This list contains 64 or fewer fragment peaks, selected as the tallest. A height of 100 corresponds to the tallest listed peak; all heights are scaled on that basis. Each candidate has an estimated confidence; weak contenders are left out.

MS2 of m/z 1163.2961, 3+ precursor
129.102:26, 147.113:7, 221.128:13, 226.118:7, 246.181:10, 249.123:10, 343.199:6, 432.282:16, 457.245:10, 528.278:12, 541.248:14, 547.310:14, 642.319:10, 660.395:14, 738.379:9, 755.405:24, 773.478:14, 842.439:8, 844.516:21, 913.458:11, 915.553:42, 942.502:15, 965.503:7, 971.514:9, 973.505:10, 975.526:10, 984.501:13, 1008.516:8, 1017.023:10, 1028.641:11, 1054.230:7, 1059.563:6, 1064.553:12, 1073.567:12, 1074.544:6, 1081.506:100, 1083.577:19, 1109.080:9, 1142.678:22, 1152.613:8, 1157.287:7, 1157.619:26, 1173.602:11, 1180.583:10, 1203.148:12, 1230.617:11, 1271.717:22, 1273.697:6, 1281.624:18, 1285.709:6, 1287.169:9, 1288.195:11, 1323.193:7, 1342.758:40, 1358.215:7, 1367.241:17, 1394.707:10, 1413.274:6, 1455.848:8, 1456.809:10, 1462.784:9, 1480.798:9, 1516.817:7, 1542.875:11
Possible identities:
1. VDKNANISAAVGKLSFSNESIAENIAALIDSVVK, probability 99%
Modifications: none; Matched intensity: 66%; Species: Akkermansia muciniphila; Order not fixed by the main ion series: V1-K3, G12-E19, S31-V32
Peaks accounted for:
mz,ion
147.113,y1
246.181,y2
432.282,y4
547.310,y5
660.395,y6
773.478,y7
844.516,y8
915.553,y9
1028.641,y10
1142.678,y11
1271.717,y12
1342.758,y13
1455.848,y14
1542.875,y15
1203.148,y23 2+
1288.195,y25 2+
1367.241,y27 2+
1480.798,y29 2+
343.199,b3
457.245,b4
528.278,b5
642.319,b6
755.405,b7
842.439,b8
984.501,b10
1083.577,b11
973.505,b19 2+
1017.023,b20 2+
1073.567,b21 2+
1109.080,b22 2+
1173.602,b23 2+
1230.617,b24 2+
1287.169,b25 2+
1358.215,b27 2+
129.102,y1-H2O
738.379,b7-NH3
1008.516,b20-NH3 2+
1064.553,b21-H2O 2+
1462.784,b29-NH3 2+
1157.287,parent-H2O 3+
1157.619,parent-NH3 3+

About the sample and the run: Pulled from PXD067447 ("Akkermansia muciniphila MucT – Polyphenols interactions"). The sample material stems from Akkermansia muciniphila ATCC BAA-835. Sample details: strain: MucT (ATCC BAA-835); material: cells; medium: basal medium; treatment: vehicle control; time: 21 h. The digest was prepared with trypsin. Tandem mass spectra were obtained on Orbitrap Exploris 480 by means of HCD fragmentation.